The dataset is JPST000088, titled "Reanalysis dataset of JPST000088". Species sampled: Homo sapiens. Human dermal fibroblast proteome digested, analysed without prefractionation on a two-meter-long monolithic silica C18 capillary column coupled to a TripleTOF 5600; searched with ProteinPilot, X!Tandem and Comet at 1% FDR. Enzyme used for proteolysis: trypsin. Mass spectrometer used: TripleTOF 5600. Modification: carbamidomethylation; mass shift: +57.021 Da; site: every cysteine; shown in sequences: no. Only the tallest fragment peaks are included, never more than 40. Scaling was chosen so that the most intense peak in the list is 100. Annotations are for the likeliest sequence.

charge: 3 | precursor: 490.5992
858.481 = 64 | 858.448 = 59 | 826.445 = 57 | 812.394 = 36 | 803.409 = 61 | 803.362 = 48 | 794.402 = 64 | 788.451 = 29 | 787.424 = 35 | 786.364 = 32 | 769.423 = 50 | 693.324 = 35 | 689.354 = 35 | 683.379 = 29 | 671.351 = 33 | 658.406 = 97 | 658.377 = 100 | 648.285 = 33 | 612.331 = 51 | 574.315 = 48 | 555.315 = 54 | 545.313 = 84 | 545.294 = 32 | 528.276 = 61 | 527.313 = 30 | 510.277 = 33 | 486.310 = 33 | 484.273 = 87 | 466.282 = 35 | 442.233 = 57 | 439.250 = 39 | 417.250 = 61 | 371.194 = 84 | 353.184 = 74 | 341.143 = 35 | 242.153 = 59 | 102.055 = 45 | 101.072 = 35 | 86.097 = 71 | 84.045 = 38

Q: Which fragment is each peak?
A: y4 (417.250), y5 +Q (545.313), y6 +I (658.377), y7 +E (787.424), y8 +A (858.481), b3 +QEL (371.194), b4 +I (484.273), b5 +Q (612.331), b6 +A (683.379), y5-NH3 (528.276), y7-H2O (769.423), b3-H2O (353.184), b7-H2O (794.402), a1 (101.072), int(IQ) (242.153), int(IQAE) (442.233), Imm-E-H2O (84.045), Imm-L/I (86.097), Imm-E (102.055)

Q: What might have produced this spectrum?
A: QELIQAEIQNGVK
Conf.: high

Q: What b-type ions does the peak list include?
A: b3, b4, b5 and b6.

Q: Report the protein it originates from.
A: Aminoacyl tRNA synthase complex-interacting multifunctional protein 1 (AIMP1, Q12904), residues 64 to 76.

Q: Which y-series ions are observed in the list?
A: y4, y5, y6, y7 and y8.

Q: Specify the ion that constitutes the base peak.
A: The signal at m/z 658.377 corresponds to y6, namely the last 6 residues (IQNGVK), charge 1+.